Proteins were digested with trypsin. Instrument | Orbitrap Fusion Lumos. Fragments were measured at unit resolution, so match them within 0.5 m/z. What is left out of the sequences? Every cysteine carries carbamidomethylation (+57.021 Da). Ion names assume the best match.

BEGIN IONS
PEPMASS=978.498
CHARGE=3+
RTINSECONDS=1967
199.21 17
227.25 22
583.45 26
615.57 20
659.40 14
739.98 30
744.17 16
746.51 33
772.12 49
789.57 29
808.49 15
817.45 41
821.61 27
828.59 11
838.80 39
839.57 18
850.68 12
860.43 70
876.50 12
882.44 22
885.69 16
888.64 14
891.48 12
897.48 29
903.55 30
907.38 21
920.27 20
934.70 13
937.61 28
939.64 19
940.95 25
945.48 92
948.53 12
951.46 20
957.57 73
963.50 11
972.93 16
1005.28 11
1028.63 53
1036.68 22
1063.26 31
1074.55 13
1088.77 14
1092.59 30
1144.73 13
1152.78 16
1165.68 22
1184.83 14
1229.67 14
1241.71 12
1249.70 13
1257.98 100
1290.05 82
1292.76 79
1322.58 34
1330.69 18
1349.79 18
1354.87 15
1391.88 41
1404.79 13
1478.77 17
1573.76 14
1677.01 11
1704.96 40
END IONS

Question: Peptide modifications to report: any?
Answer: Affirmative: oxidation on M17.

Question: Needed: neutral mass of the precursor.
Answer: 2932.472 Da [(m/z − 1.00728) × 3].

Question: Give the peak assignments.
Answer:
y6: 659.40
y7: 746.51
y8: 817.45
y9: 888.64
y10: 945.48
y11: 1092.59
y12: 1229.67
y12++: 615.57
y15++: 772.12
y16++: 821.61
y20++: 1063.26
y22++: 1184.83
y24++: 1290.05
y24+++: 860.43
y25+++: 903.55
y26+++: 940.95
b2: 227.25
b11: 1292.76
b12: 1391.88
b15: 1704.96
y11-H2O: 1074.55
b8-NH3: 891.48
a2: 199.21
a9: 1036.68
precursor-H2O+++: 972.93

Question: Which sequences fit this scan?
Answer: LLEPIQDVRIDVPSEHM(+15.99)GAASGEIQGR (prob. 99%)

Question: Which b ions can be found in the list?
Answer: b2, b11, b12 and b15.